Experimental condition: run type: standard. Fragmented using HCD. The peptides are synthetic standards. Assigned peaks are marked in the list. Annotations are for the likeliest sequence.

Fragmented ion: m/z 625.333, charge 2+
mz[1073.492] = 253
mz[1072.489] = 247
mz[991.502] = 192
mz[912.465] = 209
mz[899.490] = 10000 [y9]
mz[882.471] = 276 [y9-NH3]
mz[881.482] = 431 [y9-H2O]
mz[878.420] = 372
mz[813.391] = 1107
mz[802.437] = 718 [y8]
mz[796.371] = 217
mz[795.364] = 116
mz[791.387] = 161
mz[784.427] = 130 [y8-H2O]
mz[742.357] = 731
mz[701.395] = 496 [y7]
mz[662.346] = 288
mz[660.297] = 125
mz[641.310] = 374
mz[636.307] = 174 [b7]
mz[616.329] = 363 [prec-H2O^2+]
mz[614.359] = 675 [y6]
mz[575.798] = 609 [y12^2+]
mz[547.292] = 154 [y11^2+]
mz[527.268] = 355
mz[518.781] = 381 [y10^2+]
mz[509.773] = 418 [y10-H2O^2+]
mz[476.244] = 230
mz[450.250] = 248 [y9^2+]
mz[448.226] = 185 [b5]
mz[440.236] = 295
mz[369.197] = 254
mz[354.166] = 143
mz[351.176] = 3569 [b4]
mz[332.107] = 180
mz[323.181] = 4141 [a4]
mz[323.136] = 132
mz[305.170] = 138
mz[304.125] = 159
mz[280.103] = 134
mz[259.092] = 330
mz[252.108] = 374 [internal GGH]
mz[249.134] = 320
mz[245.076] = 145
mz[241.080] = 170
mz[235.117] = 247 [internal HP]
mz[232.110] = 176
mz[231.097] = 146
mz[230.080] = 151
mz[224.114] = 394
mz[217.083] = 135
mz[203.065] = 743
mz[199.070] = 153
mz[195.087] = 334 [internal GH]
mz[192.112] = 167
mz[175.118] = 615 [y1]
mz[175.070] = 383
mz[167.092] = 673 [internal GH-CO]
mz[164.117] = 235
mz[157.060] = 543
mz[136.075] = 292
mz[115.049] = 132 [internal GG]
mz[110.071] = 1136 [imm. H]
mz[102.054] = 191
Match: VGGHPTSPAALSR
Certainty: 0.99
PTMs: none
Formula: C53H88N18O17
Monoisotopic mass: 1248.6575 Da
Intensity explained: 70%
Backbone bonds with an ion: 8 of 12
Neutral mass: 1248.651 Da
Order taken from the database: P8-S12